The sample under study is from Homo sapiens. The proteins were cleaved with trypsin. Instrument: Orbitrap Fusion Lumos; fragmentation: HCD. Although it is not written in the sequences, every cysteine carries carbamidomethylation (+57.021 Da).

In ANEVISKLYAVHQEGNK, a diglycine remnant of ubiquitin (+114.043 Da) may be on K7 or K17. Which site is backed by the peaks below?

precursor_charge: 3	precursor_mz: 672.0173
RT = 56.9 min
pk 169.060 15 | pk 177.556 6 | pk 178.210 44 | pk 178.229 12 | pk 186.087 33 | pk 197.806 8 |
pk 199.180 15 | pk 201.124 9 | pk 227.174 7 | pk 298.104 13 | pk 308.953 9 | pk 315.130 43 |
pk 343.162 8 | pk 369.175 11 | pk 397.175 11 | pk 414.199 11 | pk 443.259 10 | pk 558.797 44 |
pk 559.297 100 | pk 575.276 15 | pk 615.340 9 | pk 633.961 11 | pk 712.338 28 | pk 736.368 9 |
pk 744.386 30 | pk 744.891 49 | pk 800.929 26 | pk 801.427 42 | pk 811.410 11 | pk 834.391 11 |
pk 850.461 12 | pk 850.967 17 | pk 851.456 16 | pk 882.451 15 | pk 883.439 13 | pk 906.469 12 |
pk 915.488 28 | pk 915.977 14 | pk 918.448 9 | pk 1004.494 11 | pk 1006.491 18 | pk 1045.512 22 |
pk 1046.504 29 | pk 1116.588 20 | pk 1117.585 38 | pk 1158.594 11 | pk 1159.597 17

On the basis of y6 at 712.338, y8 at 882.451 and y9 at 1045.512, the site that fits is K7, not K17. Position of the modification: K7. Written out: ANEVISK(+114.04)LYAVHQEGNK.

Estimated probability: 99%
Matched peaks: 169.060 b2-NH3, 186.087 b2, 298.104 b3-NH3, 315.130 b3, 343.162 internal NEV, 397.175 b4-NH3, 414.199 b4, 443.259 internal ISK(+114.04), 575.276 y5, 712.338 y6, 744.386 y12²⁺, 744.891 y12²⁺ iso1, 800.929 y13²⁺, 801.427 y13²⁺ iso1, 811.410 y7, 850.461 y14²⁺, 850.967 y14²⁺ iso1, 882.451 y8, 906.469 y15-NH3²⁺, 1045.512 y9, 1158.594 y10